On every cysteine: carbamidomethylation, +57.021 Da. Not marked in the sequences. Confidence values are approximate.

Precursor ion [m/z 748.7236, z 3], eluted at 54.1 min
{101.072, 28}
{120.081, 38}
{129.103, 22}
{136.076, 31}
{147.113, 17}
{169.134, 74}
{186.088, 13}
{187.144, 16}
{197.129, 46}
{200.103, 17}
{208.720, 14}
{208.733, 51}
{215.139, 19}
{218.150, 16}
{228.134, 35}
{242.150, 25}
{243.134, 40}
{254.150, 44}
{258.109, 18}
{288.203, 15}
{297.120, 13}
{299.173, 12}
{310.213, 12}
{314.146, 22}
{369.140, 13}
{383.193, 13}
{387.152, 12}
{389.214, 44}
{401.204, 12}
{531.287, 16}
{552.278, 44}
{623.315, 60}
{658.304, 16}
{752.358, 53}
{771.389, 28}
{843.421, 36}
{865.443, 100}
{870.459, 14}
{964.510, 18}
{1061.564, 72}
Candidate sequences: {"GTLEEQIVQANPVLEAYGNAK": 0.99}
Monoisotopic mass: 2243.1434 Da | Mass error: +2.5 ppm | Bonds covered: 13 of 20 | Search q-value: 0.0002 | Measured neutral mass: 2243.149 Da | Order not shown by the fragments: G1-E4, E5-Q6, Q9-N11, G18-N19
Peak identities:
865.443: y8
169.134: int. PV-CO
1061.564: y10
623.315: y6
752.358: y7
197.129: int. PV
552.278: y5
389.214: y4
254.150: b3-H2O
243.134: int. LE
228.134: int. VQ
136.076: imm(Y)
771.389: b7
101.072: imm(Q)
242.150: int. QI
129.103: y1-H2O
314.146: int. QAN
215.139: int. TL
964.510: y9
258.109: int. EQ
147.113: y1
200.103: int. QA
218.150: y2
187.144: int. TL-CO
658.304: b6
531.287: y10++
870.459: b8
369.140: int. EEQ-H2O
186.088: int. AN
383.193: b4-H2O
299.173: int. VQA
387.152: int. EEQ
310.213: int. PVL
401.204: b4

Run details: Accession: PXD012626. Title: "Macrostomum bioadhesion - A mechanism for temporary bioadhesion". The sample material stems from Macrostomum lignano. Sample details: strain: DV1; material: tail tissue; extract: deglycosylated. Peptides were generated by digestion with trypsin. Fragmentation: HCD; instrument: Q Exactive.